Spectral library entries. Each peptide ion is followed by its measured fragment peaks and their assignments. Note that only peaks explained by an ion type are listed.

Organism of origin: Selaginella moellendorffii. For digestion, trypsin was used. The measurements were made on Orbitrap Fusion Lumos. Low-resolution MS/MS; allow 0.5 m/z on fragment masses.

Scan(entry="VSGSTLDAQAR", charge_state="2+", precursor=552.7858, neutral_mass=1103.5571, data={445.4: (13.4, "y4"), 503.7: (29.1, "y10(2+)"), 527.4: (14.2, "b6-18"), 544.2: (100.0, "parent-18(2+)"), 545.6: (7.6, "b6"), 560.4: (24.6, "y5"), 561.4: (10.0, "y5 M+1"), 660.5: (7.5, "b7"), 673.5: (30.2, "y6"), 674.4: (12.5, "y6 M+1"), 774.6: (23.5, "y7"), 775.6: (10.7, "y7 M+1"), 861.6: (8.1, "y8"), 918.6: (33.3, "y9"), 919.7: (16.7, "y9 M+1"), 1005.7: (8.3, "y10")})
How sure: 99%